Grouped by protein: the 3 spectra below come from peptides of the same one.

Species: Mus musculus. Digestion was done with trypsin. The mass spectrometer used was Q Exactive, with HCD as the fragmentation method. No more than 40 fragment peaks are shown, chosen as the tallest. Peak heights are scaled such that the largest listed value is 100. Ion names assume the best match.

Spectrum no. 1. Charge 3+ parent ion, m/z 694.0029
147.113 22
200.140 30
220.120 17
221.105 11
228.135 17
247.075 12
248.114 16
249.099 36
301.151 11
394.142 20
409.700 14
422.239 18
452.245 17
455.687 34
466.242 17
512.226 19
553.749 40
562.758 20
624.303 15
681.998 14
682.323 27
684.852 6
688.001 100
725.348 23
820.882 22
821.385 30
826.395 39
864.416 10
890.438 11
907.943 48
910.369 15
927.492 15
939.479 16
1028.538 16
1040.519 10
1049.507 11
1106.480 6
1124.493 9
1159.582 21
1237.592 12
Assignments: y1 +K at 147.113, y3 +FQ at 422.239, y5 +SD at 624.303, y6 +T at 725.348, y7 +T at 826.395, y8 +L at 939.479, y9 +T at 1040.519, y15++ at 864.416, y16++ +S at 907.943, b2-H2O at 248.114, b2-NH3 at 249.099, b8-NH3 at 910.369, b8-NH3++ at 455.687, b9-NH3++ at 512.226, b10-NH3 at 1124.493, b10-NH3++ at 562.758, b11-NH3 at 1237.592, b15-H2O++ at 820.882, parent-H2O+++ at 688.001, b15-H2O++ M+1 at 821.385
Possible identities:
  QHSSSREDLTLTTSDFQK [99%]

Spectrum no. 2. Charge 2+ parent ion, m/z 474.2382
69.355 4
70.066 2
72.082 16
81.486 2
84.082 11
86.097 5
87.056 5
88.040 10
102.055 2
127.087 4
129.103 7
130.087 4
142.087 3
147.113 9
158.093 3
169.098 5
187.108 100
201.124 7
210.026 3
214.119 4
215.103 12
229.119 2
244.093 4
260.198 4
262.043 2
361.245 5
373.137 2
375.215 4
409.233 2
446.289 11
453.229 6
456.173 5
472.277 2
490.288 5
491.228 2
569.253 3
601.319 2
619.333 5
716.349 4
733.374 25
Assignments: y1 +K at 147.113, y2 +I at 260.198, y3 +T at 361.245, y4 +E at 490.288, y5 +E at 619.333, y6 +N at 733.374, b2 +DV at 215.103, y1-H2O at 129.103, y1-NH3 at 130.087, y4-H2O at 472.277, y5-H2O at 601.319, y6-NH3 at 716.349, a1 at 88.040, a2 at 187.108, VN internal at 214.119, NE internal at 244.093, NEE internal at 373.137, immonium V at 72.082, immonium K-NH3 at 84.082, immonium L/I at 86.097, immonium N at 87.056, immonium E at 102.055
Possible identities:
  DVNEETIK [99%]

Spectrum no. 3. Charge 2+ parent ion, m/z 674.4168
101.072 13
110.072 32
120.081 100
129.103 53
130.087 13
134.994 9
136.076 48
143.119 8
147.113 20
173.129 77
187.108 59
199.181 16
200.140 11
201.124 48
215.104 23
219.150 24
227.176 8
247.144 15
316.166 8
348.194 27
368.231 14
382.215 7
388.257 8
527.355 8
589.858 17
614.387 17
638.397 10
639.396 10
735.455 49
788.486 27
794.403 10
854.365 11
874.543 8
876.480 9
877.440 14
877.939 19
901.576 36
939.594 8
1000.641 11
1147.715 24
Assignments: y1 +K at 147.113, y3 +LQ at 388.257, y7 at 788.486, y8 +L at 901.576, y9 +V at 1000.641, y10 +F at 1147.715, b2 +TV at 201.124, b3 +F at 348.194, y1-H2O at 129.103, y1-NH3 at 130.087, a2 at 173.129, IL-CO internal at 199.181, VF-CO internal at 219.150, IL internal at 227.176, VF internal at 247.144, immonium Q at 101.072, immonium F at 120.081
Possible identities:
  TVFVLSSILLQK [99%]

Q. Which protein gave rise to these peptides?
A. Peroxisomal ATPase PEX1 (Pex1, Q5BL07).

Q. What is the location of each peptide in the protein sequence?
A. DVNEETIK (455-462), TVFVLSSILLQK (515-526), QHSSSREDLTLTTSDFQK (800-817).

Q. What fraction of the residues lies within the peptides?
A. They cover 38 of 1284 residues (3%).